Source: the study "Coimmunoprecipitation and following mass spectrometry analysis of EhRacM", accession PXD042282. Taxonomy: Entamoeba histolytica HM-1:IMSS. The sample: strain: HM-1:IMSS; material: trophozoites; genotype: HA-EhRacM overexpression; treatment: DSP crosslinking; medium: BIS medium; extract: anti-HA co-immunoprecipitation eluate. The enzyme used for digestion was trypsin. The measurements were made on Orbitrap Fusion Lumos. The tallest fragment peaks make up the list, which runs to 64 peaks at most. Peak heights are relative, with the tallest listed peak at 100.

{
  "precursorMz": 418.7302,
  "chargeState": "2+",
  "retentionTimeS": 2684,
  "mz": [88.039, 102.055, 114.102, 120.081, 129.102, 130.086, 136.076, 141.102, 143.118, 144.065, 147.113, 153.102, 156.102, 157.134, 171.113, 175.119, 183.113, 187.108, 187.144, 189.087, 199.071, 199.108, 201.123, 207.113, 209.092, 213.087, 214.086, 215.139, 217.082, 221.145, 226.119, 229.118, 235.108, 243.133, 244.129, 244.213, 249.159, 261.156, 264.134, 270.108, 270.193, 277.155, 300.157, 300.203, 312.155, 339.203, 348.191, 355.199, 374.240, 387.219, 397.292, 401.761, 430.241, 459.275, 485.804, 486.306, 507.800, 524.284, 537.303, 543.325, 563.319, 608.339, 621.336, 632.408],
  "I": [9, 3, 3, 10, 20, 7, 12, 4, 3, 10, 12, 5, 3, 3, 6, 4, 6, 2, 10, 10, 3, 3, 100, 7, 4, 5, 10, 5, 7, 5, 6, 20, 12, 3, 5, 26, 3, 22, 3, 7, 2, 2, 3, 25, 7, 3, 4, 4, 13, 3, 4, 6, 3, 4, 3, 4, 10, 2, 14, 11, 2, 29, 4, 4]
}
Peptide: DLAYLNK (very high, 98%)
Formula: C38H61N9O12 | Precursor mass error: +2.2 ppm | Explained intensity: 52% | Cleavages seen: 5 of 6 | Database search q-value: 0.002 | Order taken from the database: D1-L2
Annotation:
147.11  y(1)
261.16  y(2)
374.24  y(3)
537.30  y(4)
608.34  y(5)
229.12  b(2)
300.16  b(3)
129.10  y(1)-H2O
130.09  y(1)-NH3
244.13  y(2)-NH3
88.04  a(1)
201.12  a(2)
207.11  internal AY-CO
235.11  internal AY
249.16  internal YL-CO
277.16  internal YL
348.19  internal LAY
136.08  imm(Y)